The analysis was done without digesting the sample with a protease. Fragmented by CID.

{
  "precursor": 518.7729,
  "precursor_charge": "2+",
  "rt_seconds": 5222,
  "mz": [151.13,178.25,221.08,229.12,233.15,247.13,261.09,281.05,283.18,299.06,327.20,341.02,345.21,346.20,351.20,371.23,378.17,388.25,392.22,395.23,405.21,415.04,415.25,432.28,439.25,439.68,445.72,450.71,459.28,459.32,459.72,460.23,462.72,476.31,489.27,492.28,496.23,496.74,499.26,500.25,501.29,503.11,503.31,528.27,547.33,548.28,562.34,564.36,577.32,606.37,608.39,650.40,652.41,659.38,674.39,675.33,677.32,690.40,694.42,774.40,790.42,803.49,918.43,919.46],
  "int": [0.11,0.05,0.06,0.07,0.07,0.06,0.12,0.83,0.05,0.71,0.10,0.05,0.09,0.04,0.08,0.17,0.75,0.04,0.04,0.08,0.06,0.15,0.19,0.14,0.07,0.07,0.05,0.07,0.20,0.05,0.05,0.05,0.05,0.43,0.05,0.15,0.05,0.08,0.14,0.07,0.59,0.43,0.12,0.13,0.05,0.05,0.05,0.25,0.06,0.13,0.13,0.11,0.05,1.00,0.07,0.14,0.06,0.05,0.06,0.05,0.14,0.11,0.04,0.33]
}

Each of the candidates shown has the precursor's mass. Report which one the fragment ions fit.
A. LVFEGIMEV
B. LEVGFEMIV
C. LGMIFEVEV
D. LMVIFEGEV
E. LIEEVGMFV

Which one? A, LVFEGIMEV. How many b and y ions match? 8 for A, 2 for B, 4 for C, 3 for D and 1 for E.

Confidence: confident, 99%
Labelled peaks: 229.12 -> y2-H2O; 247.13 -> y2; 378.17 -> y3; 489.27 -> b4; 548.28 -> y5; 659.38 -> b6; 677.32 -> y6; 790.42 -> b7; 919.46 -> b8